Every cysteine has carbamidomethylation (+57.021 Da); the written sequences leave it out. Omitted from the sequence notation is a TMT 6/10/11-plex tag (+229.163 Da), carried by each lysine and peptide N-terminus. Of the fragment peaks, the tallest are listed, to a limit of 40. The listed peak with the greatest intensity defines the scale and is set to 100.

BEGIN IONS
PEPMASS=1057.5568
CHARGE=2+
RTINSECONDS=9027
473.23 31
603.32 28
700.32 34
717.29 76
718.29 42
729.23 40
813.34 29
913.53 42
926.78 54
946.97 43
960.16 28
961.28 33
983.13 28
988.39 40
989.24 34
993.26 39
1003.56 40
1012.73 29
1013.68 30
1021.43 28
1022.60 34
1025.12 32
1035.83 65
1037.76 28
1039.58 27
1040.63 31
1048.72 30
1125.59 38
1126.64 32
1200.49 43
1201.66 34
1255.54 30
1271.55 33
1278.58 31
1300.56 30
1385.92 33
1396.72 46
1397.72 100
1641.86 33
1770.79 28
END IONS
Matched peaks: 473.23 [b2], 700.32 [b4-NH3], 717.29 [b4], 718.29 [b4 13C], 729.23 [y7], 913.53 [y9], 988.39 [b7], 1125.59 [y11], 1126.64 [y11 13C], 1200.49 [b9], 1201.66 [b9 13C], 1271.55 [b10], 1396.72 [y14]
Top candidate: NEEDAAELVALAQAVNAR selected as M+1 - more likely than not

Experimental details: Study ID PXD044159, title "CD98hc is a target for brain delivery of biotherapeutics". The analysed material came from Homo sapiens. The protease used was trypsin. Data were collected with CID fragmentation on Orbitrap Fusion. Fragment m/z values are accurate only to about 0.5.